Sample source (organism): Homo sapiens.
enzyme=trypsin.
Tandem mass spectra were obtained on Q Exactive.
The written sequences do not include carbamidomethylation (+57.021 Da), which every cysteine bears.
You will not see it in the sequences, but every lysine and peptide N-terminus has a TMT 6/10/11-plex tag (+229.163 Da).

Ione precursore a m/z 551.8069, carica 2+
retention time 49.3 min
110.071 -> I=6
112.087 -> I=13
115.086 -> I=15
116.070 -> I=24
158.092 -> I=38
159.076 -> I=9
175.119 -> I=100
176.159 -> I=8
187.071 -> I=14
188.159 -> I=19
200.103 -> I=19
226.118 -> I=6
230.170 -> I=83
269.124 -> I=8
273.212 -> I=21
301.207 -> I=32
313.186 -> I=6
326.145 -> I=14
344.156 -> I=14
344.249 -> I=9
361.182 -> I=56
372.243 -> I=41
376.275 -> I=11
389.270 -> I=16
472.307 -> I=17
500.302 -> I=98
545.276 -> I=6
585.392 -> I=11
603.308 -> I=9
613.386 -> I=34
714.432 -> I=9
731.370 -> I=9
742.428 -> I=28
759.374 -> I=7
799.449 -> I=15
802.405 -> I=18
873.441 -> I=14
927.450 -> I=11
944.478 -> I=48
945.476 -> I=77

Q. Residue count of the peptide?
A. A total of 8 residues.

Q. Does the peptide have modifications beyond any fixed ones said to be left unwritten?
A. No modification to report.

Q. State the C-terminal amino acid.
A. That is arginine (R).

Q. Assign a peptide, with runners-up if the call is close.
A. AAQLEGER (0.99)

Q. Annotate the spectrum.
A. 175.12 -> y1 | 500.30 -> b3 | 230.17 -> tag ion | 361.18 -> y3 | 372.24 -> b2 | 158.09 -> y1-NH3 | 613.39 -> b4 | 301.21 -> b1 | 742.43 -> b5 | 273.21 -> a1 | 200.10 -> int AQ | 802.41 -> y7 | 472.31 -> a3 | 799.45 -> b6 | 344.16 -> y3-NH3 | 187.07 -> int EG | 112.09 -> immonium R-NH3 | 585.39 -> a4 | 714.43 -> a5 | 344.25 -> a2 | 731.37 -> y6 | 159.08 -> int EG-CO | 603.31 -> y5 | 313.19 -> int AQL